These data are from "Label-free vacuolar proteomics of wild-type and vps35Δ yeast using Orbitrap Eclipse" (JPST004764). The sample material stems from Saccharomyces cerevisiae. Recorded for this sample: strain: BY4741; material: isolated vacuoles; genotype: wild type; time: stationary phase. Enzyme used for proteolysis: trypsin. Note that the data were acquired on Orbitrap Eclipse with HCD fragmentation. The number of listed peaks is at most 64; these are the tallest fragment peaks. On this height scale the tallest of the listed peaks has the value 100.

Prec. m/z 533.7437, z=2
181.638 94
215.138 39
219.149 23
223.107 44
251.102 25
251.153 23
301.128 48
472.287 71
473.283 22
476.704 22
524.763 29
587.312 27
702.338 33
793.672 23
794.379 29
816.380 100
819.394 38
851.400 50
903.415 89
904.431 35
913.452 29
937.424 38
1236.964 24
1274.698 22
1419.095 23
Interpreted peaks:
y2	215.138
y4	472.287
y5	587.312
y6	702.338
y7	816.380
y8	903.415
b2	251.102
a2	223.107
Call: YSNDDTRPV, secure, 99%
Modifications: none | Error: +0.1 ppm | Intensity explained: 43% | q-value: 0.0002 | Taxon: Saccharomyces cerevisiae | Observed mass: 1065.473 Da | Peptide ends: one end was not made by the enzyme | Residues the ladder does not order: T6-R7, P8-V9